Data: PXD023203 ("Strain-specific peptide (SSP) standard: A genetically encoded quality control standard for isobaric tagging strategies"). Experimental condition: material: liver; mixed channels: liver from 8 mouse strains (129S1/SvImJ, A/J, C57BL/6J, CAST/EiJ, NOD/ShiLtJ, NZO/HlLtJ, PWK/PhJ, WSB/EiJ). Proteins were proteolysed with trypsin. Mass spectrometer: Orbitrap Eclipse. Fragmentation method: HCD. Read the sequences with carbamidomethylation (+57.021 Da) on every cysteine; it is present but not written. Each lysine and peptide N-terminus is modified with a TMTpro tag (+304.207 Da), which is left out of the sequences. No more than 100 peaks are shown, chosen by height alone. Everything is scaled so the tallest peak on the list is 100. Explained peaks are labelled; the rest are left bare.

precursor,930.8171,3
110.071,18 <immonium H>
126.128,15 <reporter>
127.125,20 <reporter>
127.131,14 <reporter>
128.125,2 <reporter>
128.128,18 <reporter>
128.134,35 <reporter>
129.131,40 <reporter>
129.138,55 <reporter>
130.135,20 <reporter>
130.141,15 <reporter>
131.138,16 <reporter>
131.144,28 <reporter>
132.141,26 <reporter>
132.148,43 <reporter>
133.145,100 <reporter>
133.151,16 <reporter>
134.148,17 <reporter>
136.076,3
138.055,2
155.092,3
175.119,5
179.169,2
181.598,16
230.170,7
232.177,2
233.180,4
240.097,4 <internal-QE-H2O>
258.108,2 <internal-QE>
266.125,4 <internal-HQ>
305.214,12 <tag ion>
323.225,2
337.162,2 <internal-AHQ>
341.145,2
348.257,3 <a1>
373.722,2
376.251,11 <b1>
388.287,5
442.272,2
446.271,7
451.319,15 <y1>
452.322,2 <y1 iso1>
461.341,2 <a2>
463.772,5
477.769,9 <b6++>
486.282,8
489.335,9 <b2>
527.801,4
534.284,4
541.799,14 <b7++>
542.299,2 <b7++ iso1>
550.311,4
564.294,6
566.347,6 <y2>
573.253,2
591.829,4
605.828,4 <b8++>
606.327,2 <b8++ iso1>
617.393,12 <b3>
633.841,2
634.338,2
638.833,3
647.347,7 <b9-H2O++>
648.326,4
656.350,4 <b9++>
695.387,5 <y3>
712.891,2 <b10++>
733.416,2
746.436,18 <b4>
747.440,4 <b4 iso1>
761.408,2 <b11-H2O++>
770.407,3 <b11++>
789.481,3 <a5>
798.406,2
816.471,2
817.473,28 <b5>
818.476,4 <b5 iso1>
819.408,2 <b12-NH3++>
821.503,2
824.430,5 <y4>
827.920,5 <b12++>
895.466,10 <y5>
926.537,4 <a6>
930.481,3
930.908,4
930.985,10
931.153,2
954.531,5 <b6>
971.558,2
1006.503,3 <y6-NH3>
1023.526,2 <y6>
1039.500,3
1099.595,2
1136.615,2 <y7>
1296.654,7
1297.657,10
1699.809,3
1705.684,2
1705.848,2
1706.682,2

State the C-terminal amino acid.
That is lysine (K).

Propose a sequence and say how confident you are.
ALQEAHQQTLDDLQAEEDK, near certain

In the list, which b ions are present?
b1, b2, b3, b4, b5, b6, b7, b8, b9, b10, b11 and b12.

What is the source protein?
Myosin-2 (Myh2, G3UW82), residues 1005 to 1023; number of other genes with the same peptide: 4.